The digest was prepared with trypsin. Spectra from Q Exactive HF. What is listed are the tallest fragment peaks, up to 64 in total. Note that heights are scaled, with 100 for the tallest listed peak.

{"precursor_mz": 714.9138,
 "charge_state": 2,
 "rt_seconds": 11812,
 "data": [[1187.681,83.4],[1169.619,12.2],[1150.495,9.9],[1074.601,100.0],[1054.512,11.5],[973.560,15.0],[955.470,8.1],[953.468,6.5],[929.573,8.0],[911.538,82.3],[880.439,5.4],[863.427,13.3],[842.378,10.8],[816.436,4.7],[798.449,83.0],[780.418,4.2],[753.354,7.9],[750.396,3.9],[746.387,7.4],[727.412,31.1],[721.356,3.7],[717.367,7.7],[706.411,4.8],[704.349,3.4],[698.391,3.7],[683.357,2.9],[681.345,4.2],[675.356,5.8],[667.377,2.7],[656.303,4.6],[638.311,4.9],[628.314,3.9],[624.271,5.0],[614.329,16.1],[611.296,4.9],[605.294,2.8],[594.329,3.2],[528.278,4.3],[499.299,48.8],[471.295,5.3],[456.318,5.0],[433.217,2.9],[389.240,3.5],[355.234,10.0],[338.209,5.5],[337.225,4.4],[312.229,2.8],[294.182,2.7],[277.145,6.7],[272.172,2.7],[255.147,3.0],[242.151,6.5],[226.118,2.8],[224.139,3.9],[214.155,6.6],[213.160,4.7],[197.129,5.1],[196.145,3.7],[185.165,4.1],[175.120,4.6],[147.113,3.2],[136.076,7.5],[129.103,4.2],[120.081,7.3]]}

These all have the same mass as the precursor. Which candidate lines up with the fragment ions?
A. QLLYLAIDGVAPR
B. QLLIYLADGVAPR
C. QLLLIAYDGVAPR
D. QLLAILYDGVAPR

A

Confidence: 99%
Peak identities: immonium Y (136.076), y1+ (175.120), a2+ (214.155), b2-H2O+ (224.139), b2+ (242.151), y2-NH3+ (255.147), y2+ (272.172), b3-H2O+ (337.225), b3-NH3+ (338.209), b3+ (355.234), y5+ (499.299), y6+ (614.329), p-NH3++ (706.411), y7+ (727.412), y8+ (798.449), y9+ (911.538), y10+ (1074.601), y11+ (1187.681)